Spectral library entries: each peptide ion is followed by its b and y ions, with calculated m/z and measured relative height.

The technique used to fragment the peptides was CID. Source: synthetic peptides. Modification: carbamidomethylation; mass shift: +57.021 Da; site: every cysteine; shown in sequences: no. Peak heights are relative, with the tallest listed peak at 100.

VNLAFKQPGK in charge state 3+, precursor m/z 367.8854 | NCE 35
147.113 Th / 1 = y1
204.134 Th / 1 = y2
214.119 Th / 3 = b2
301.187 Th / 24 = y3
337.205 Th / 4 = b6^2+
352.708 Th / 2 = y6^2+
388.227 Th / 3 = y7^2+
401.235 Th / 7 = b7^2+
429.246 Th / 5 = y4
444.769 Th / 100 = y8^2+
501.790 Th / 23 = y9^2+

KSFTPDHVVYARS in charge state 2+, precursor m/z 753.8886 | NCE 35
333.188 Th / 4 = y3
363.203 Th / 2 = b3
416.227 Th / 7 = y7^2+
464.250 Th / 6 = b4
496.251 Th / 15 = y4
522.267 Th / 17 = y9^2+
572.791 Th / 8 = y10^2+
587.798 Th / 1 = b10^2+
595.320 Th / 21 = y5
623.317 Th / 1 = b11^2+
646.325 Th / 11 = y11^2+
676.330 Th / 30 = b6
689.841 Th / 59 = y12^2+
694.388 Th / 13 = y6
701.367 Th / 13 = b12^2+
813.389 Th / 4 = b7
831.447 Th / 62 = y7
912.457 Th / 8 = b8
946.474 Th / 4 = y8
1011.526 Th / 9 = b9
1043.527 Th / 100 = y9
1144.575 Th / 16 = y10
1174.589 Th / 3 = b10
1245.626 Th / 2 = b11
1291.643 Th / 10 = y11
1378.675 Th / 8 = y12

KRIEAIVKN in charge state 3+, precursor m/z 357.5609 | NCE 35
133.061 Th / 85 = y1
180.616 Th / 8 = y3^2+
237.158 Th / 31 = y4^2+
261.156 Th / 38 = y2
264.169 Th / 15 = b4^2+
272.676 Th / 15 = y5^2+
285.203 Th / 15 = b2
299.687 Th / 15 = b5^2+
337.198 Th / 15 = y6^2+
360.224 Th / 23 = y3
393.740 Th / 8 = y7^2+
398.287 Th / 8 = b3
405.763 Th / 38 = b7^2+
469.811 Th / 100 = b8^2+
471.790 Th / 31 = y8^2+
473.308 Th / 46 = y4
527.330 Th / 31 = b4
544.345 Th / 38 = y5
711.451 Th / 15 = b6
810.520 Th / 31 = b7

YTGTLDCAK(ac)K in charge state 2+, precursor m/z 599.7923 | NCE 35
265.118 Th / 23 = b2
317.218 Th / 5 = y2
388.255 Th / 8 = y3
423.187 Th / 8 = b4
467.737 Th / 14 = y8^2+
518.261 Th / 28 = y9^2+
536.271 Th / 8 = b5
548.286 Th / 18 = y4
651.298 Th / 8 = b6
663.313 Th / 56 = y5
776.397 Th / 36 = y6
811.329 Th / 1 = b7
877.445 Th / 12 = y7
882.366 Th / 2 = b8
934.466 Th / 100 = y8
1035.514 Th / 10 = y9
1052.472 Th / 14 = b9

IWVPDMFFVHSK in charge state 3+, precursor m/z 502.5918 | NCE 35
234.145 Th / 1 = y2
300.171 Th / 20 = b2
309.174 Th / 1 = y5^2+
371.204 Th / 2 = y3
382.708 Th / 2 = y6^2+
399.239 Th / 6 = b3
448.228 Th / 5 = y7^2+
470.272 Th / 4 = y4
496.292 Th / 2 = b4
554.268 Th / 38 = y9^2+
603.802 Th / 100 = y10^2+
611.319 Th / 3 = b5
617.341 Th / 7 = y5
636.815 Th / 3 = b10^2+
696.842 Th / 19 = y11^2+
742.359 Th / 4 = b6
764.409 Th / 3 = y6
889.428 Th / 1 = b7
1107.529 Th / 2 = y9

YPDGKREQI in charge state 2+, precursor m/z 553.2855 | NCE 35
260.160 Th / 6 = y2
261.123 Th / 7 = b2
359.188 Th / 1 = b6^2+
365.714 Th / 24 = y6^2+
376.150 Th / 20 = b3
389.203 Th / 1 = y3
423.227 Th / 42 = y7^2+
433.172 Th / 4 = b4
471.754 Th / 100 = y8^2+
487.738 Th / 26 = b8^2+
545.304 Th / 17 = y4
561.267 Th / 2 = b5
673.399 Th / 3 = y5
717.368 Th / 2 = b6
730.421 Th / 36 = y6
845.448 Th / 28 = y7
846.410 Th / 12 = b7
942.500 Th / 4 = y8